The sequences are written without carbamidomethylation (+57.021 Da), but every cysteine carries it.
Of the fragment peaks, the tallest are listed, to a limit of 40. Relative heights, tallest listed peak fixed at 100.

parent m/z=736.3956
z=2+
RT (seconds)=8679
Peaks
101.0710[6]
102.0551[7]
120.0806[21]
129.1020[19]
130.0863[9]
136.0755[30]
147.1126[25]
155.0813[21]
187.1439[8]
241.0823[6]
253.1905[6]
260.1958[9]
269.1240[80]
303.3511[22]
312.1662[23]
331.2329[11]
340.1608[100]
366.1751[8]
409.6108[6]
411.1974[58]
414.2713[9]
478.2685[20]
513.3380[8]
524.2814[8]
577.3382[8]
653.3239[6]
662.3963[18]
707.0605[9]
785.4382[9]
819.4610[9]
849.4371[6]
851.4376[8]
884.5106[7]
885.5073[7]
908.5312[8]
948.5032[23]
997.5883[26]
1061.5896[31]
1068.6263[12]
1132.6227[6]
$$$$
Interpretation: [Delta:H(2)C(2)]-AGNAALEEIVM[Oxidation]AIK
Conf.: 0.90
Runners-up: none found
Mods: an acetaldehyde adduct on the N-terminus and oxidation on M11; Precursor error: +1.0 ppm; Backbone bonds with an ion: 11 of 13; Precursor neutral mass: 1470.777 Da; Order not shown by the fragments: A1-G2, E8-I9
Fragment matches: 102.0551 = immonium E, 129.1020 = y1-18, 130.0863 = y1-17, 147.1126 = y1, 155.0813 = b2, 260.1958 = y2, 269.1240 = b3, 312.1662 = a4, 331.2329 = y3, 340.1608 = b4, 411.1974 = b5, 414.2713 = y4-64, 478.2685 = y4, 513.3380 = y5-64, 524.2814 = b6, 577.3382 = y5, 653.3239 = b7, 819.4610 = y7, 884.5106 = y8-64, 885.5073 = y8-64 13C, 948.5032 = y8, 997.5883 = y9-64, 1061.5896 = y9, 1068.6263 = y10-64, 1132.6227 = y10

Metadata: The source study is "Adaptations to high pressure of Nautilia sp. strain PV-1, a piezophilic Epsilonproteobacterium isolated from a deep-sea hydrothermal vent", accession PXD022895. The sample originates from Nautilia sp. PV-1. Sample conditions: strain: PV-1; material: cells; genome: NZ_CP026530. Protease used: trypsin. MS used: Q Exactive HF.